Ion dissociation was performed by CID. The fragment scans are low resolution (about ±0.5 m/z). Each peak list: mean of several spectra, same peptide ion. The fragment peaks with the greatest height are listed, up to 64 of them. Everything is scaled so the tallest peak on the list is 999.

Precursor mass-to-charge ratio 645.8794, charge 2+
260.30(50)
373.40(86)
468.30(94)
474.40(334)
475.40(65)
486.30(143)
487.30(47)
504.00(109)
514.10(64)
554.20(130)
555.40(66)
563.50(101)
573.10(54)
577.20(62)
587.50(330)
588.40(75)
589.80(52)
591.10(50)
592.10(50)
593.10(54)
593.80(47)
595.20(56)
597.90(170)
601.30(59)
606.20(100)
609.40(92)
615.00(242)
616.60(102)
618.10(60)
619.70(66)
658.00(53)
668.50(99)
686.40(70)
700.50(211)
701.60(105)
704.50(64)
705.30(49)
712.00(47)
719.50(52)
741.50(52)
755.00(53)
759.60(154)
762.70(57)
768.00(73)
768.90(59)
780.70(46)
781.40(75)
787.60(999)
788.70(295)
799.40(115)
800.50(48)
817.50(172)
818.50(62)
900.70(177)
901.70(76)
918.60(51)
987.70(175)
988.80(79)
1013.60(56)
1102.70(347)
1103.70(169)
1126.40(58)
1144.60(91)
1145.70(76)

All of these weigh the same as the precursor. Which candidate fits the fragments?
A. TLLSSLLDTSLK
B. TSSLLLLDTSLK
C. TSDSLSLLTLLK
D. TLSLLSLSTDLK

C

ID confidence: 99%
Peak assignments: 260.30 (y2), 373.40 (y3), 474.40 (y4), 475.40 (y4 isotope), 486.30 (b5-H2O), 587.50 (y5), 588.40 (y5 isotope), 686.40 (b7-H2O), 700.50 (y6), 701.60 (y6 isotope), 704.50 (b7), 787.60 (y7), 788.70 (y7 isotope), 799.40 (b8-H2O), 800.50 (b8-H2O isotope), 817.50 (b8), 818.50 (b8 isotope), 900.70 (y8), 901.70 (y8 isotope), 918.60 (b9), 987.70 (y9), 988.80 (y9 isotope), 1013.60 (b10-H2O), 1102.70 (y10), 1103.70 (y10 isotope), 1144.60 (b11), 1145.70 (b11 isotope)